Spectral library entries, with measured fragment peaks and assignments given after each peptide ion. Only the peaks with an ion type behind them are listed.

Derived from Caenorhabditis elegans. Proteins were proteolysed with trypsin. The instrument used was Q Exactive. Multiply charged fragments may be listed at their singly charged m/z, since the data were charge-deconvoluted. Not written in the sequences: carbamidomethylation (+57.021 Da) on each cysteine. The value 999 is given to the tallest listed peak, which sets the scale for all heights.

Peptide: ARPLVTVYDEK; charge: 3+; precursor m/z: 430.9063
(147.113 999) <y1>
(554.248 590) <y4>
(438.281 589) <b4>
(258.145 419) <y2-H2O>
(276.156 391) <y2>
(537.348 334) <b5>
(410.288 223) <a4>
(620.390 139) <b6-H2O>
(653.309 124) <y5>
(509.356 77) <a5>
(638.399 69) <b6>
(754.363 62) <y6>
(228.147 51) <b2>
Confidence in the match: almost certain, 99%